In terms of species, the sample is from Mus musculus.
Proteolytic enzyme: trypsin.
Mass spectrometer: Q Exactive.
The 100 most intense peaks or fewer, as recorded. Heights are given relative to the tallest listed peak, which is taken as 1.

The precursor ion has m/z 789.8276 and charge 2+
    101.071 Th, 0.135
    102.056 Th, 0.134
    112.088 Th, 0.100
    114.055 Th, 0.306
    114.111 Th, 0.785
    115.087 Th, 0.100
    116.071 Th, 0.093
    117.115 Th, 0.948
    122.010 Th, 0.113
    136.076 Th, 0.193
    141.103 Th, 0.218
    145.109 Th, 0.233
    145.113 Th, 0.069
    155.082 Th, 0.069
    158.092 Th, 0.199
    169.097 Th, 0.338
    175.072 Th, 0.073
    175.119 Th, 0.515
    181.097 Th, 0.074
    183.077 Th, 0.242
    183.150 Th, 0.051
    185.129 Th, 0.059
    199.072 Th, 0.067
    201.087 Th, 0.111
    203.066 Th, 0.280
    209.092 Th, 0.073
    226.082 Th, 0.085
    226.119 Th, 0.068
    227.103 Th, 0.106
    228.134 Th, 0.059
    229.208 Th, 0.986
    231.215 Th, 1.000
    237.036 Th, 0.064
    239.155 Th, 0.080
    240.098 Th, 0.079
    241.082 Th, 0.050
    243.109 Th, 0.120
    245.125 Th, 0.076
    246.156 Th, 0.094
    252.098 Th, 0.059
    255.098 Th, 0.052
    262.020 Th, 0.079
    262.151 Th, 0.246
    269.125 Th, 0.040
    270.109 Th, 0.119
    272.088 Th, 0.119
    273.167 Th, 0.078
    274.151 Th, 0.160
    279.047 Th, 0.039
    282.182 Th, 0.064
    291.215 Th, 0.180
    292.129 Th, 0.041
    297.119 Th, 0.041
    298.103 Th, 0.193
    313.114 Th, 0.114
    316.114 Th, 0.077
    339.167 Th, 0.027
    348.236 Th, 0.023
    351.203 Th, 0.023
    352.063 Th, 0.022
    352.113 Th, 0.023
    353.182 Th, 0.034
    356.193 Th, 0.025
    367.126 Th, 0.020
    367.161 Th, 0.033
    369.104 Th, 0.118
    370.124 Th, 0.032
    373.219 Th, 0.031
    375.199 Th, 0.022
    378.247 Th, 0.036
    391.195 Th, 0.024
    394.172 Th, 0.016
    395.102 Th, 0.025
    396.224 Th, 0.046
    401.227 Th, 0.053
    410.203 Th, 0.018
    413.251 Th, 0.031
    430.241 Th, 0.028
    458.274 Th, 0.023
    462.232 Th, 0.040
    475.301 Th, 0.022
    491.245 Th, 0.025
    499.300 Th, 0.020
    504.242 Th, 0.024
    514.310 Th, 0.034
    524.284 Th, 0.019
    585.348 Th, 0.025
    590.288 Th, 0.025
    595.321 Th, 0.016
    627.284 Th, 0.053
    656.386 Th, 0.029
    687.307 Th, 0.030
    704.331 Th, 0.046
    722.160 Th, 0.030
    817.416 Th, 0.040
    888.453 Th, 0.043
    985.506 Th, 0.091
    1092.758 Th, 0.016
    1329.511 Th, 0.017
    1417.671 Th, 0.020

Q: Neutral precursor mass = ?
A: Result 1577.641 Da; calc: (m/z − 1.00728) × 2.

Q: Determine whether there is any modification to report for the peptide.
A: Yes. Modification entry: acetylation on the N-terminus and methylthio (MMTS) blocking on C4.

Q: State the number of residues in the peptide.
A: Number of residues: 14.

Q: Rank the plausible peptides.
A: (ac)-ASDC(mmts)EPALNQAESR [near certain]

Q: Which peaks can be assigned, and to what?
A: imm(Q) (101.071), imm(E) (102.056), imm(R-NH3) (112.088), reporter (114.111), reporter (117.115), y1-NH3 (158.092), y1 (175.119), b2-H2O (183.077), b2 (201.087), y2-NH3 (245.125), y2 (262.151), PAL internal (282.182), b3-H2O (298.103), b3 (316.114), SDC(mmts) internal (352.063), LNQ internal (356.193), y3 (391.195), PALN internal (396.224), y4 (462.232), PALNQ internal (524.284), y5 (590.288), PALNQA internal (595.321), y6-NH3 (687.307), y6 (704.331), y7 (817.416), y8 (888.453), y9 (985.506)
Probable second peptide in the scan: (itraq4)-QQLAAYQEEAER (2+, m/z 790.39): y3 (375.199), b2 (401.227), y4 (504.242), b3 (514.310), b4 (585.348), b5 (656.386)